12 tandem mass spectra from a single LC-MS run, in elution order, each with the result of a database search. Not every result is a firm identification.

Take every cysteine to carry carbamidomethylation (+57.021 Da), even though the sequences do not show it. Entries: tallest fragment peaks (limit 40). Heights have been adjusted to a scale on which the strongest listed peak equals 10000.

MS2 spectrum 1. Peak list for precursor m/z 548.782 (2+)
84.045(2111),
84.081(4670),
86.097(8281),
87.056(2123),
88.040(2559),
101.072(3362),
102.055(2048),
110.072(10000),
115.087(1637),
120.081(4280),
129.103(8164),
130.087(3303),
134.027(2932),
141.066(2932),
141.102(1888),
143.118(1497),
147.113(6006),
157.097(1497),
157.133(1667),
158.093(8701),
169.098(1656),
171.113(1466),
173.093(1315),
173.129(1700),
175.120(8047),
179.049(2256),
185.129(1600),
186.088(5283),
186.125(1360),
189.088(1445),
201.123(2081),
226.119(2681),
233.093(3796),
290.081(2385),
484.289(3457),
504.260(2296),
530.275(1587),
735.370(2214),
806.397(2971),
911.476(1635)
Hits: no reliable match

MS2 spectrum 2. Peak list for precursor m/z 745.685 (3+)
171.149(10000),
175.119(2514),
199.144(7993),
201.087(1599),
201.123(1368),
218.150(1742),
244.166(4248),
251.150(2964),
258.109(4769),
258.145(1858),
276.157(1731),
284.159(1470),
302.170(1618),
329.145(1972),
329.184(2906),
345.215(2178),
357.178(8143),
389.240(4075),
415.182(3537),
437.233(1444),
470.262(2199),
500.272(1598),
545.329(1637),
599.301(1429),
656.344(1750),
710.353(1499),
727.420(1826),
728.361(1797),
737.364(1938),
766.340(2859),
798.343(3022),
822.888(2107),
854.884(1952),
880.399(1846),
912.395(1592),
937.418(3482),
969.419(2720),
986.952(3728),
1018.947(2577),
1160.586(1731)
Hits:
* VVVNDLGGDRHGTSSSSSM(ox)ADK - 0.60
Peak labels: 798.343 is y16++, 854.884 is y17++, 912.395 is y18++, 969.419 is y19++, 1018.947 is y20++, 199.144 is b2, 766.340 is y16-CH4SO++, 822.888 is y17-CH4SO++, 880.399 is y18-CH4SO++, 937.418 is y19-CH4SO++, 986.952 is y20-CH4SO++, 171.149 is a2, 329.145 is internal VND

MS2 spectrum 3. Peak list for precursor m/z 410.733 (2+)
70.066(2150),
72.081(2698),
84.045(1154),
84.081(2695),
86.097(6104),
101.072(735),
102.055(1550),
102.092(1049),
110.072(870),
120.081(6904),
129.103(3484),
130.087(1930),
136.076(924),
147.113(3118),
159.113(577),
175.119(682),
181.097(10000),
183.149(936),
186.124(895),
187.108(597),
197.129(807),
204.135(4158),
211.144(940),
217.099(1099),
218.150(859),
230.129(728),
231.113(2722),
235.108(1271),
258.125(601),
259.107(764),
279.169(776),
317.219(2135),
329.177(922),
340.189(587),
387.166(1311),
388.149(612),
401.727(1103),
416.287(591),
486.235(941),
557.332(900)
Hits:
* QFEVLGK - 0.85
Peak labels: 147.113 is y1, 204.135 is y2, 317.219 is y3, 416.287 is y4, 129.103 is y1-H2O, 130.087 is y1-NH3, 186.124 is y2-H2O, 187.108 is y2-NH3, 258.125 is b2-H2O, 259.107 is b2-NH3, 387.166 is b3-H2O, 388.149 is b3-NH3, 486.235 is b4-H2O, 101.072 is a1, 401.727 is prec-H2O++, 72.081 is immonium V, 84.045 is immonium E-H2O, 84.081 is immonium K-NH3, 86.097 is immonium L/I, 102.055 is immonium E, 120.081 is immonium F

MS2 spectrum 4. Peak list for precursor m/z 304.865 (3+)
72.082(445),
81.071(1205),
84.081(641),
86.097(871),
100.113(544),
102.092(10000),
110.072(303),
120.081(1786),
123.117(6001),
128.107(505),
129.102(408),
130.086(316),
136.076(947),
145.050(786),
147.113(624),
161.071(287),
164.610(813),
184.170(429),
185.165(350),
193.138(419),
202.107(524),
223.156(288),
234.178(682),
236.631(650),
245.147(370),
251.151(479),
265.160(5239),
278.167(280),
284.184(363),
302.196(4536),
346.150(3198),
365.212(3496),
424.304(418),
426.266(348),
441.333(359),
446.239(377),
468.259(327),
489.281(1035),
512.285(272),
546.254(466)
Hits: unassigned

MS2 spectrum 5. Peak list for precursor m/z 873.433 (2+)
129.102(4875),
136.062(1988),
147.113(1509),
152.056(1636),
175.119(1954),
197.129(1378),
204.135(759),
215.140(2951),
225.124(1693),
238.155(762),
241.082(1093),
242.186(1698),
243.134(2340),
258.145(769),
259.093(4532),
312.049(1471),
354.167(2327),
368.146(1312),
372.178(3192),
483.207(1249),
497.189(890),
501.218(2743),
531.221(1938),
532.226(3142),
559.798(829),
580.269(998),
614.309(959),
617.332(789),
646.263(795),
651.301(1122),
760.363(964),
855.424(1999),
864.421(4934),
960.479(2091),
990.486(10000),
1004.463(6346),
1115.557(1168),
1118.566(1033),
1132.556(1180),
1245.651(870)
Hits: unidentified

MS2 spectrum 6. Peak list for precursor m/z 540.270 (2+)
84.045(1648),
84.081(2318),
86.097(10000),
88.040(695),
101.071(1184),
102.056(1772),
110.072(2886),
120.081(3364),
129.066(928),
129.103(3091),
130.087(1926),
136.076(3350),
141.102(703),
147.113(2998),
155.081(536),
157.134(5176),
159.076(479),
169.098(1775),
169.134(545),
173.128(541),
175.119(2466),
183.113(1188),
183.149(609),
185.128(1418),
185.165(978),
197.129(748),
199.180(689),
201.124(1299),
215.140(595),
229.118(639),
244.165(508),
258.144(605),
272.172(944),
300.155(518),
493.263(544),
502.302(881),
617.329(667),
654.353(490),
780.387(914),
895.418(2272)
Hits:
* AIDYDVVER - 0.70
Peak labels: 175.119 is y1, 502.302 is y4, 617.329 is y5, 780.387 is y6, 895.418 is y7, 185.128 is b2, 300.155 is b3, 157.134 is a2, 201.124 is internal ID-CO, 229.118 is internal ID, 84.045 is immonium E-H2O, 86.097 is immonium L/I, 88.040 is immonium D, 102.056 is immonium E, 136.076 is immonium Y

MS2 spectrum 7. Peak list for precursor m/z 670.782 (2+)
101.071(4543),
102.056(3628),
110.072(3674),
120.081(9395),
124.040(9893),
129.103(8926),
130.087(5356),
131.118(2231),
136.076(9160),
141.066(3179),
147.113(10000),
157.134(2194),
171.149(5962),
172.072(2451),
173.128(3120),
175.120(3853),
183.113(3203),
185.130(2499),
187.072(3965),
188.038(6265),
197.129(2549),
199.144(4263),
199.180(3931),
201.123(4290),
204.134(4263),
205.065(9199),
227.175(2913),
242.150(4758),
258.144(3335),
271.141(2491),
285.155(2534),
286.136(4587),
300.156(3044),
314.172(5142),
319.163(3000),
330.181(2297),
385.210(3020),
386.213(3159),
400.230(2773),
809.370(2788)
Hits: not identified

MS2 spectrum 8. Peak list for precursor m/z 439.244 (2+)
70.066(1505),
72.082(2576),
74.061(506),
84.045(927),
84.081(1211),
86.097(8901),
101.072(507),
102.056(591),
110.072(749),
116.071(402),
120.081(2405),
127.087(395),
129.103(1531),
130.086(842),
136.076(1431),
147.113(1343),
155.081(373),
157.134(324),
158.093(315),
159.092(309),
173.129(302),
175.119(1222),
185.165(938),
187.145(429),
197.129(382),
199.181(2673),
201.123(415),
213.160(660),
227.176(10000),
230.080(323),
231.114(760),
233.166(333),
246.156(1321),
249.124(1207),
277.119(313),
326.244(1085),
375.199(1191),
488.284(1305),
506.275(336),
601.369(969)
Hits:
* EFLIEAR - 0.85
Peak labels: 175.119 is y1, 246.156 is y2, 375.199 is y3, 488.284 is y4, 601.369 is y5, 277.119 is b2, 158.093 is y1-NH3, 102.056 is a1, 249.124 is a2, 84.045 is immonium E-H2O, 86.097 is immonium L/I, 120.081 is immonium F

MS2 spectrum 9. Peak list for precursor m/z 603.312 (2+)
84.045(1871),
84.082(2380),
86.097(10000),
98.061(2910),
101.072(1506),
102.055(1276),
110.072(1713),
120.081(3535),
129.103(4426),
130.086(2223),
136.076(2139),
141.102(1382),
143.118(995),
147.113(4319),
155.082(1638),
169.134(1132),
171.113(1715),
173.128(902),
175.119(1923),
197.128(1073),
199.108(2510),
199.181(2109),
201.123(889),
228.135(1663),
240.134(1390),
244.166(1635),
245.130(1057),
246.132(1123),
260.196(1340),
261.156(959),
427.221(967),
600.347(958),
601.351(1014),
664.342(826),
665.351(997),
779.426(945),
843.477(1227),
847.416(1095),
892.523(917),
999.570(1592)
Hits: none found

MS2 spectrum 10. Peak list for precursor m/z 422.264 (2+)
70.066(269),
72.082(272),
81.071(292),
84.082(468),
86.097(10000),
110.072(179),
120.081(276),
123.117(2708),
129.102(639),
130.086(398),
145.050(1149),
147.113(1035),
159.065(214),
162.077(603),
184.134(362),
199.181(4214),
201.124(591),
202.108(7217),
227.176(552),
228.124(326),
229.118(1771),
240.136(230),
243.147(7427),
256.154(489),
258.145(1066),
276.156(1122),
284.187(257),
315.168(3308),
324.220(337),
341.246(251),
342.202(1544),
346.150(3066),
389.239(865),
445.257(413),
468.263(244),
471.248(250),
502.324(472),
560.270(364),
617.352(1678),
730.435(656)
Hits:
* ILDILEK - 0.75
* LIDLLEK - 0.20
Peak labels (best match): 147.113 is y1, 276.156 is y2, 389.239 is y3, 502.324 is y4, 617.352 is y5, 730.435 is y6, 227.176 is b2, 342.202 is b3, 129.102 is y1-H2O, 130.086 is y1-NH3, 258.145 is y2-H2O, 199.181 is a2, 201.124 is internal LD-CO, 229.118 is internal LD, 471.248 is internal DILE, 84.082 is immonium K-NH3, 86.097 is immonium L/I

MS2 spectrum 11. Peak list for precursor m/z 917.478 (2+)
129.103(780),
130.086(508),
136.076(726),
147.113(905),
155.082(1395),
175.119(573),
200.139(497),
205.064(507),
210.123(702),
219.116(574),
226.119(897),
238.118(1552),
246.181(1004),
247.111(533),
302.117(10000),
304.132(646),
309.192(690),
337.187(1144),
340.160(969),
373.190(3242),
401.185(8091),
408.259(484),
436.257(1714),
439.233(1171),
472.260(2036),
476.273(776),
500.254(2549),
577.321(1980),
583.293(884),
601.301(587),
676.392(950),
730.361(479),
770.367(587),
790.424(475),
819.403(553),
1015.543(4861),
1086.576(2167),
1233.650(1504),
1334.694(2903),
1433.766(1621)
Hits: no confident match

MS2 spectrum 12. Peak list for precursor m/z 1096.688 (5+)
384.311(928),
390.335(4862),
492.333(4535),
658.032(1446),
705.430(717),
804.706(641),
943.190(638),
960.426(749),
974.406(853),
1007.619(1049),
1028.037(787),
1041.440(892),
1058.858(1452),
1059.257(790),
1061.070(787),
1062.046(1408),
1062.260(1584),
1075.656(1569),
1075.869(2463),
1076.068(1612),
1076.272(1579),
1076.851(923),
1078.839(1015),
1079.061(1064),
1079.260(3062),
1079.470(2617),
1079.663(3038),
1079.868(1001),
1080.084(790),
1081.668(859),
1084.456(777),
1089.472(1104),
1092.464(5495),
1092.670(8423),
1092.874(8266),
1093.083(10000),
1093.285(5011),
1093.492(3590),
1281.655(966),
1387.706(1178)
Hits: not identified

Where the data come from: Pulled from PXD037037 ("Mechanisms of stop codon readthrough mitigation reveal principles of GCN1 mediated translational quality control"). Species listed for the study: Caenorhabditis elegans and Homo sapiens. Protease: trypsin. The instrument in this experiment was Q Exactive HF; ions were fragmented by HCD.